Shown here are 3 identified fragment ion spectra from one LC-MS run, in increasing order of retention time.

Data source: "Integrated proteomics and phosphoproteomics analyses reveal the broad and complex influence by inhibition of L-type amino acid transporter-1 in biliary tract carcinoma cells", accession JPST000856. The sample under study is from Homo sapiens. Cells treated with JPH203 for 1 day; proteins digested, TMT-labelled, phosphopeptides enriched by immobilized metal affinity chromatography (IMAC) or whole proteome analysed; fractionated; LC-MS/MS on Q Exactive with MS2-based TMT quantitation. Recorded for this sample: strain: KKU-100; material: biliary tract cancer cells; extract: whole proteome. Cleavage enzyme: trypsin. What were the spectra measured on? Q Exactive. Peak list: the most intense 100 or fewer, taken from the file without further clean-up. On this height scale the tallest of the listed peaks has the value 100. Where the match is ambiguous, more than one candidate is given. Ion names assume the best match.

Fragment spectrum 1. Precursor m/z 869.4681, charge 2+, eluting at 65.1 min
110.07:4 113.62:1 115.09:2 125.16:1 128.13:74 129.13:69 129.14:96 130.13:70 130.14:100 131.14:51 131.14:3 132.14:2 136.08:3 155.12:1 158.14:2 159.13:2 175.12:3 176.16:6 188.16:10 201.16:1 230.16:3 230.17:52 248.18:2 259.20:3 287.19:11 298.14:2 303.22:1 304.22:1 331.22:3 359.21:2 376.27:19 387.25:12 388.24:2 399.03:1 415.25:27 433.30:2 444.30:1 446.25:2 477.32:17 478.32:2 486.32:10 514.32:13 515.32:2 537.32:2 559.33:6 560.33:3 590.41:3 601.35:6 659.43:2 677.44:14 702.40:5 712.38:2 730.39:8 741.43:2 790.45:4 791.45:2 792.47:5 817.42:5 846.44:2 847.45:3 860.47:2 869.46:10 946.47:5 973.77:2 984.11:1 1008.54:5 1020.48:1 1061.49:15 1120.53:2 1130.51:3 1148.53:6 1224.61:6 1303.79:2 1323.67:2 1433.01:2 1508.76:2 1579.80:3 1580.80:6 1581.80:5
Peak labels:
- 130.14: reporter ion
- 129.14: reporter ion
- 128.13: reporter ion
- 130.13: reporter ion
- 129.13: reporter ion
- 230.17: tag ion
- 131.14: reporter ion
- 415.25: b2
- 376.27: y1
- 477.32: y2
- 1061.49: b8
- 677.44: y4
- 514.32: b3
- 387.25: a2
- 287.19: b1
- 486.32: a3
- 869.46: precursor^2
- 730.39: b5
- 1148.53: b9
- 601.35: b4
- 1224.61: y9
- 792.47: y5
- 1008.54: y7
- 946.47: b7
- 817.42: b6
- 702.40: a5
- 259.20: a1
- 1130.51: b9-H2O
- 590.41: y3
- 131.14: reporter ion
- 1323.67: y10
- 478.32: y2 isotope
- 1120.53: a9
- 132.14: reporter ion isotope
- 712.38: b5-H2O
- 860.47: precursor-H2O^2
- 515.32: b3 isotope
- 659.43: y4-H2O
Proposed sequence: [TMT6plex]-GQVSESEDSITK[TMT6plex]
Confidence: 99%
Lower-ranked matches: none close
Molecular formula: C67[13C]8H126N16[15N]2O28; Bond coverage: 11 of 11; Species: Homo sapiens; Order not shown by the fragments: none

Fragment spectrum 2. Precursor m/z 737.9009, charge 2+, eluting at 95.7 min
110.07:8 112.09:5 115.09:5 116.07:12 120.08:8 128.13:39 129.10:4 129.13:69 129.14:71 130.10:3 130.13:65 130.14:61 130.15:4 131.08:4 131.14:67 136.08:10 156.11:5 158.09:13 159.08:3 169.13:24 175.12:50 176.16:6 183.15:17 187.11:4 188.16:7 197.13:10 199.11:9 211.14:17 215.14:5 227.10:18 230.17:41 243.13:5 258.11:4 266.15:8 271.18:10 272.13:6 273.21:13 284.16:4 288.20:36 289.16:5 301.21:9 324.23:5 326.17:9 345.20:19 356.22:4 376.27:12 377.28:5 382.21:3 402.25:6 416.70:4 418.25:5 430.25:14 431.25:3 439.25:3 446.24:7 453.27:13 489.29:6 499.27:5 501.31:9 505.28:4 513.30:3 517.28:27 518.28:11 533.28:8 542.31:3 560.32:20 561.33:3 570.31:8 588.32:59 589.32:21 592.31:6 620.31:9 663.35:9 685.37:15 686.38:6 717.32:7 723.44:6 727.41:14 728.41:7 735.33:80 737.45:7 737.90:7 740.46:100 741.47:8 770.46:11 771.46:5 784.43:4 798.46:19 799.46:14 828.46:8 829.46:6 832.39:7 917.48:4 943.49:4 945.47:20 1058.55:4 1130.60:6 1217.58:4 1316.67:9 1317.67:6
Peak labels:
- 740.46: y6
- 735.33: b5
- 129.14: reporter ion
- 129.13: reporter ion
- 131.14: reporter ion
- 130.13: reporter ion
- 130.14: reporter ion
- 175.12: y1
- 230.17: tag ion
- 128.13: reporter ion
- 288.20: y2
- 945.47: b7
- 345.20: b1
- 453.27: internal PLLE
- 158.09: y1-NH3
- 271.18: y2-NH3
- 326.17: internal DPL
- 620.31: b4
- 741.47: y6 isotope
- 533.28: b3
- 737.90: precursor^2
- 446.24: b2
- 717.32: b5-H2O
- 832.39: b6
- 723.44: y6-NH3
- 592.31: a4
- 1130.60: y10
- 324.23: internal PLL
- 418.25: a2
- 112.09: imm(R-NH3)
- 917.48: a7
- 130.15: reporter ion
- 1058.55: b8
- 356.22: internal LLE
- 505.28: a3
- 513.30: y4-NH3
- 439.25: internal DPLL
Proposed sequence: [TMT6plex]-DTSSDPLLELR
Confidence: 99%
Lower-ranked matches: none close
Molecular formula: C60[13C]4H108N15[15N]O23; Bond coverage: 10 of 10; Species: Homo sapiens; Order not shown by the fragments: none

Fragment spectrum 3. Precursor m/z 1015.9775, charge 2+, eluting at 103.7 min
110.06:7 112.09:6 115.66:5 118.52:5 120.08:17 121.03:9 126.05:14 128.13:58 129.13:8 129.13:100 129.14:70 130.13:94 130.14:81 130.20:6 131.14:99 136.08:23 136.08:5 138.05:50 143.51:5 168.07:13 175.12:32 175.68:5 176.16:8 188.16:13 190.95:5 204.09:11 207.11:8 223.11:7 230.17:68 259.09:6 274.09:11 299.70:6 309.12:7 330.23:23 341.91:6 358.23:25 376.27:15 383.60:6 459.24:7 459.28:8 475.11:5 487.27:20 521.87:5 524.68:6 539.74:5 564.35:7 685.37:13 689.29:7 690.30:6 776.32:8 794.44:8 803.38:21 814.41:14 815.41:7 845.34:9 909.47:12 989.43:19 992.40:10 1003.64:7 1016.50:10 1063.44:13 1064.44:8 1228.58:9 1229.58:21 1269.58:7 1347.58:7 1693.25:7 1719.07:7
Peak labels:
- 129.13: reporter ion
- 131.14: reporter ion
- 130.13: reporter ion
- 130.14: reporter ion
- 129.14: reporter ion
- 230.17: tag ion
- 128.13: reporter ion
- 175.12: y1
- 358.23: b1
- 136.08: imm(Y)
- 330.23: a1
- 803.38: b6
- 487.27: b2
- 989.43: b8
- 120.08: imm(F)
- 814.41: y6
- 685.37: y5
- 1228.58: y10
- 129.13: reporter ion
- 459.28: a2
- 815.41: y6 isotope
- 112.09: imm(R-NH3)
Proposed sequence: [TMT6plex]-QESGGDGEVEEYLSFR
Confidence: 90%
Lower-ranked matches: none close
Molecular formula: C84[13C]4H132N21[15N]O33; Bond coverage: 7 of 15; Species: Homo sapiens; Order not shown by the fragments: S3-D6, G7-E8, V9-E10, Y12-F15